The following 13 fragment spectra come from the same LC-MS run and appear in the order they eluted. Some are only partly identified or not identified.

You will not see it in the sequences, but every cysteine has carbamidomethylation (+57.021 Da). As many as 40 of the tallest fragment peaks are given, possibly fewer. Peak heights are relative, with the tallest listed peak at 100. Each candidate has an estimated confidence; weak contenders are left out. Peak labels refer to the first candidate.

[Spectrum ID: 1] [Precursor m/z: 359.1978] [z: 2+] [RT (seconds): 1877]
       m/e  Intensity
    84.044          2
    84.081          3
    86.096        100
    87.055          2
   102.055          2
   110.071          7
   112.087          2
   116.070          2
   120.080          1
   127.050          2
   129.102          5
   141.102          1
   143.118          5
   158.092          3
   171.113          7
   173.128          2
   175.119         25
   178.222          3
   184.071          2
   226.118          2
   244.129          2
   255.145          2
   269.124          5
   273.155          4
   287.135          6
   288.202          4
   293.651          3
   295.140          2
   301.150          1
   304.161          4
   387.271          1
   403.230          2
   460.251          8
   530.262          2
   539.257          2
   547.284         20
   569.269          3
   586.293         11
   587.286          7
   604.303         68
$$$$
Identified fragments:
* 175.119 = y1 +R
* 304.161 = y2 +E
* 403.230 = y3 +V
* 460.251 = y4 +G
* 547.284 = y5 +S
* 604.303 = y6 +G
* 171.113 = b2 +IG
* 158.092 = y1-NH3
* 287.135 = y2-NH3
* 530.262 = y5-NH3
* 586.293 = y6-H2O
* 293.651 = y6-H2O^2
* 143.118 = a2
* 226.118 = int(SGV-H2O)
* 244.129 = int(SGV)
* 301.150 = int(GSGV)
* 84.044 = imm. E-H2O
* 86.096 = imm. L/I
* 102.055 = imm. E
* 112.087 = imm. R-NH3
Call: IGSGVER (prob. 0.98)
Elemental formula: C29H52N10O11; Mass error: -0.9 ppm; Matched intensity: 82%; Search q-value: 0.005

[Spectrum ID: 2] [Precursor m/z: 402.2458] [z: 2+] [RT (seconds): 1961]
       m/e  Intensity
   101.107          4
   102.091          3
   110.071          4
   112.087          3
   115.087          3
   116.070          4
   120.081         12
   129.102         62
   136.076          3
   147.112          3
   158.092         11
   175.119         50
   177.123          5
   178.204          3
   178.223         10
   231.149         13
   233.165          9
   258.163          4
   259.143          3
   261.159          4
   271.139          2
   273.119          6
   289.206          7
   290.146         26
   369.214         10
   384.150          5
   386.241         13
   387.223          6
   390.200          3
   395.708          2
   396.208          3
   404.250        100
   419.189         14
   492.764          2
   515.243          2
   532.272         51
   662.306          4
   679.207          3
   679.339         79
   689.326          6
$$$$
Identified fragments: nothing assigned
Call: no confident match

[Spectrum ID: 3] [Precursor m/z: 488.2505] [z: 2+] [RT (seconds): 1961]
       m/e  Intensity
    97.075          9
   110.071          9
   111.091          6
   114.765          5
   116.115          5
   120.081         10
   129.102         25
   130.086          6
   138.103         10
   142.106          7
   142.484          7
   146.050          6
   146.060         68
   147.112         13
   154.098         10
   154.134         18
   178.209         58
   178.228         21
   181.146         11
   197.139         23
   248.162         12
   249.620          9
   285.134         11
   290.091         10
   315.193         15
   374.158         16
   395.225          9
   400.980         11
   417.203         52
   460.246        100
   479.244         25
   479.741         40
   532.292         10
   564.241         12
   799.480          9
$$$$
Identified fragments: nothing assigned
Call: no peptide assigned

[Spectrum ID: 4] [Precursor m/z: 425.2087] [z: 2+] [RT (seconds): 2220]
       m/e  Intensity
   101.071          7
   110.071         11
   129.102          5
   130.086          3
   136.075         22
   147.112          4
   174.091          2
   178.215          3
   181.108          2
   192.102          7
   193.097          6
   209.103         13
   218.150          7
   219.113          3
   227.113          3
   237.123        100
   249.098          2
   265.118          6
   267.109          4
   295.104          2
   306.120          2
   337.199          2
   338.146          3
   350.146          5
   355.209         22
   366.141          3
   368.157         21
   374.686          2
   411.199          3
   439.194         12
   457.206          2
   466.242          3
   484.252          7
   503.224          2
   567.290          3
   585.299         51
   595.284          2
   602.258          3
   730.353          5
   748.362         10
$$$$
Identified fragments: nothing assigned
Call: unassigned

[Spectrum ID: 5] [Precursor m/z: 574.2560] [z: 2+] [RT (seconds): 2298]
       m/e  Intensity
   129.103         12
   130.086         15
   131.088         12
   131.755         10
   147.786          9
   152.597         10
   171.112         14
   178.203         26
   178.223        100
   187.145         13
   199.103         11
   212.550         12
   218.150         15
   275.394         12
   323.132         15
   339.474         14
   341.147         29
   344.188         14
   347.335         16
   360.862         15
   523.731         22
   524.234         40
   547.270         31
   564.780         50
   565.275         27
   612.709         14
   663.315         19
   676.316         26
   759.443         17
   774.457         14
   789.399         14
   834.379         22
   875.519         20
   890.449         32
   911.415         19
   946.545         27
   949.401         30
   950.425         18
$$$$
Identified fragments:
* 663.315 = y5
* 834.379 = y7 +GN
* 949.401 = y8 +D
* 523.731 = y9^2 +P
* 129.103 = y1-H2O
* 130.086 = y1-NH3
* 171.112 = a2
Call: TPDGNLDQCK (prob. 0.90)
Elemental formula: C45H74N14O19S; Mass error: -0.1 ppm; Matched intensity: 16%; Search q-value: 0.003

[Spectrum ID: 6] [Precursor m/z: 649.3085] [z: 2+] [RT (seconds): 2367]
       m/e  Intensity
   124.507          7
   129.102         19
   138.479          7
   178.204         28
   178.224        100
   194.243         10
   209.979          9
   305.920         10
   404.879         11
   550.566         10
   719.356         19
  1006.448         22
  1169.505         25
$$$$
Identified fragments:
* 1006.448 = y8
* 1169.505 = y9 +Y
* 129.102 = y1-H2O
Call: KYMEENDQLK (prob. 0.60)

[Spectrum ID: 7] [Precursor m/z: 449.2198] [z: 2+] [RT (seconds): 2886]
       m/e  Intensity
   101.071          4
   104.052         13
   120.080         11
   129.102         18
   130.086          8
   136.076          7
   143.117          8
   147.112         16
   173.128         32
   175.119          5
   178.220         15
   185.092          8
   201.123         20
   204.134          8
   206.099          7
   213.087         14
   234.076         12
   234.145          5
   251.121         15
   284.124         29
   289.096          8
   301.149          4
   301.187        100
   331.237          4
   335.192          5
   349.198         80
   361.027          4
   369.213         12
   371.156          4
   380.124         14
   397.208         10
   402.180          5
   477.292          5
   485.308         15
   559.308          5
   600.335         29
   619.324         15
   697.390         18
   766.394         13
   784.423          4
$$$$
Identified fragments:
* 147.112 = y1 +K
* 331.237 = y3 +LA
* 619.324 = y5 +CQ
* 766.394 = y6 +F
* 129.102 = y1-H2O
* 130.086 = y1-NH3
* 201.123 = y2-NH3
* 251.121 = a2
* 101.071 = imm. Q
* 104.052 = imm. M
* 120.080 = imm. F
Call: MFCQLAK (prob. 0.75)
Further peaks fit a co-eluting peptide: LSPDAIPGK/2 at m/z 449.26, with y2 204.134, y3 301.187, y5 485.308, y6 600.335, y7 697.390, y8 784.423

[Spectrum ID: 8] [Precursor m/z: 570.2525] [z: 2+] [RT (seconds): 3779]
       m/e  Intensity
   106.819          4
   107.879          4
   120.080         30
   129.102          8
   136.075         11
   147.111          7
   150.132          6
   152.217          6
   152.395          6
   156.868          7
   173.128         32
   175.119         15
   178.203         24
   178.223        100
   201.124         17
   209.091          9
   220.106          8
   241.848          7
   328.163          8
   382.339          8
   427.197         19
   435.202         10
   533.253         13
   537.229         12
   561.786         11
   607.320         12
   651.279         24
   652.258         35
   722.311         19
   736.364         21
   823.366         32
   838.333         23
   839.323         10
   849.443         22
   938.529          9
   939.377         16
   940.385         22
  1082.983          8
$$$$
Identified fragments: nothing assigned
Call: no reliable match

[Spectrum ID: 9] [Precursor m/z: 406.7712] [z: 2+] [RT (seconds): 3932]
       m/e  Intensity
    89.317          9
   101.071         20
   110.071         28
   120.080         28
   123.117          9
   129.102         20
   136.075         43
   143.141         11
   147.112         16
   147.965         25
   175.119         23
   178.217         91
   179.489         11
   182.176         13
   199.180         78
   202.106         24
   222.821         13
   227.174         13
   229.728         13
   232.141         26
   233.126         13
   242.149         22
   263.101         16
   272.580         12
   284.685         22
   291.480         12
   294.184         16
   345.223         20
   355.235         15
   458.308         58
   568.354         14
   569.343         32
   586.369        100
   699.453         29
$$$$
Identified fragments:
* 175.119 = y1 +R
* 232.141 = y2 +G
* 345.223 = y3 +L
* 458.308 = y4 +L
* 586.369 = y5 +Q
* 699.453 = y6 +I
* 227.174 = b2 +LI
* 355.235 = b3 +Q
* 569.343 = y5-NH3
* 199.180 = a2
* 242.149 = int(IQ)
* 101.071 = imm. Q
Call: LIQLLGR (prob. 0.90) or LLQLLGR (prob. 0.05)
These differ only by I and L, which have the same mass.
Elemental formula: C37H69N11O9; Mass error: -0.2 ppm; Matched intensity: 49%

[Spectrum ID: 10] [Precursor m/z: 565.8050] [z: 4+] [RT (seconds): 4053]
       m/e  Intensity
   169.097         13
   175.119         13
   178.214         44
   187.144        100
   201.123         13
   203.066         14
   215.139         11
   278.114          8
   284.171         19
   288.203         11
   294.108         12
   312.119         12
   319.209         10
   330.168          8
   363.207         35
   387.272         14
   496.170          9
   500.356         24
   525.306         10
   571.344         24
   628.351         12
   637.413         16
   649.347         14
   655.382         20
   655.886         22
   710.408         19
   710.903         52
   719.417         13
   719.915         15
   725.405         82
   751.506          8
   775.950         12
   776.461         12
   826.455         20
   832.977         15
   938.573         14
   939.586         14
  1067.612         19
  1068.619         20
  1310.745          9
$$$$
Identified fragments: nothing assigned
Call: no reliable match

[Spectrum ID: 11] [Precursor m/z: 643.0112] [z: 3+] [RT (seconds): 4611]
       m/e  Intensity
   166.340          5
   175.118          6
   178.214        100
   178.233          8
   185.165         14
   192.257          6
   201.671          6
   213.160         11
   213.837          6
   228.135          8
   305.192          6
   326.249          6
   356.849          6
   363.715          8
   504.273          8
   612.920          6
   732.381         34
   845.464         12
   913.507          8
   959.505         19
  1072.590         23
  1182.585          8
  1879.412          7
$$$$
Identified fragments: nothing assigned
Call: unidentified

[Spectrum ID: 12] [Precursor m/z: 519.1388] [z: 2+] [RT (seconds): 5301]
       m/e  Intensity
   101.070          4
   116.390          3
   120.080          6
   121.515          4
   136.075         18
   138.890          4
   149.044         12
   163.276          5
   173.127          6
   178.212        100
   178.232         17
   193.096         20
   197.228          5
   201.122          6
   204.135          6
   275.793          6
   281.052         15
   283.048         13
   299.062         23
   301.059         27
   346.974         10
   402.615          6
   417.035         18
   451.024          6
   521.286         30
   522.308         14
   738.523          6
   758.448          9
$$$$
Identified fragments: nothing assigned
Call: no confident match

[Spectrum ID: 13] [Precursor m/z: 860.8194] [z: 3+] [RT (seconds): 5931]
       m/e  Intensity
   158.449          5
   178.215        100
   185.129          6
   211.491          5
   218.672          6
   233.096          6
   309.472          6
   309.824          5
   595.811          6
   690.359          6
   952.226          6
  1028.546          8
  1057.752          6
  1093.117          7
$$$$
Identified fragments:
* 185.129 = b2 +LA
Call: LAALQM[Oxidation]YIATVTTKQTQK[GG]ISLK (prob. 0.20) or LAALQM[Oxidation]YIATVTTK[GG]QTQKISLK (prob. 0.20)
Localization is not certain.

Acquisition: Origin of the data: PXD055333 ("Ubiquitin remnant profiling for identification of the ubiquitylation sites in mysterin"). Sampled organism(s): Homo sapiens. Proteins were proteolysed with trypsin. Fragmentation was carried out by HCD, with Orbitrap Fusion Lumos as the instrument.